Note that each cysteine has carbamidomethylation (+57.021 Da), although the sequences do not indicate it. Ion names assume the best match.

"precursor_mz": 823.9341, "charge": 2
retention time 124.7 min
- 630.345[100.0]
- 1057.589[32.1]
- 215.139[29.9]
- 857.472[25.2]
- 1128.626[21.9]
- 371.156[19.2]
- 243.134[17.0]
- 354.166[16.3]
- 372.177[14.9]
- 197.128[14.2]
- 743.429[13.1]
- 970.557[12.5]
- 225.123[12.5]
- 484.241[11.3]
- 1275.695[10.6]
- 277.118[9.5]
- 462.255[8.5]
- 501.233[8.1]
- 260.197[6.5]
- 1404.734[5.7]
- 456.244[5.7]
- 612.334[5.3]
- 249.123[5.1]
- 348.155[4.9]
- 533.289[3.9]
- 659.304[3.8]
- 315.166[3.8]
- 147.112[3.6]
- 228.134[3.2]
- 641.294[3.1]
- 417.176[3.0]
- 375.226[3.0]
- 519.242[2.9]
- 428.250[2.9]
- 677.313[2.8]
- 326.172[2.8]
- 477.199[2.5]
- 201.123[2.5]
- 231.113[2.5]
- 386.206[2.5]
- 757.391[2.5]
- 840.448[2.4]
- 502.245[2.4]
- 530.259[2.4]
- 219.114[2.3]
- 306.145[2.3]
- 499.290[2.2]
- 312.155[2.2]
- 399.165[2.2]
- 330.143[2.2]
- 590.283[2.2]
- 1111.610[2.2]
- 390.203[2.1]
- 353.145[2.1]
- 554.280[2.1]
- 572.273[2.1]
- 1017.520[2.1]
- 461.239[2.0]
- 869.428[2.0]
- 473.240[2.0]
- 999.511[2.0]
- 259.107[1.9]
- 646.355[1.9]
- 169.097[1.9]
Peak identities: 630.345 = y6 | 1057.589 = y10 | 215.139 = a2 | 857.472 = y8 | 1128.626 = y11 | 371.156 = internal PASD | 243.134 = b2 | 354.166 = b3-H2O | 372.177 = b3 | 743.429 = y7 | 970.557 = y9 | 225.123 = b2-H2O | 484.241 = internal PASDI | 1275.695 = y12 | 277.118 = internal EF | 462.255 = y4 | 501.233 = b4-H2O | 260.197 = y2 | 1404.734 = y13 | 612.334 = y6-H2O | 249.123 = internal EF-CO | 348.155 = internal EFA | 533.289 = y5 | 659.304 = b6-H2O | 315.166 = internal SLN | 147.112 = y1 | 228.134 = internal LN | 375.226 = y3 | 519.242 = b4 | 428.250 = internal SLNI | 677.313 = b6 | 201.123 = internal SL | 386.206 = internal ASLN | 840.448 = y8-NH3 | 219.114 = internal FA | 306.145 = internal FAS | 330.143 = internal EFA-H2O | 590.283 = b5 | 390.203 = internal IEF | 572.273 = b5-H2O | 1017.520 = b9 | 461.239 = internal IEFA | 999.511 = b9-H2O | 259.107 = internal EF-H2O | 169.097 = internal PA
First choice: EIEFASLNIPASDIK
Chance of being right: 99%
Monoisotopic mass: 1645.8563 Da
Mass error: -1.6 ppm
Share of listed intensity explained: 88%
Cleavages seen: 13 of 14
Measured neutral mass: 1645.854 Da

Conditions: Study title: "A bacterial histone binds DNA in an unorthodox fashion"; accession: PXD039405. Recorded for this sample: organism: Bdellovibrio bacteriovorus; material: cells; extract: whole cell extract; method: Q Exactive, HCD, 120 min gradient. Digestion: trypsin. Fragmentation was done with HCD.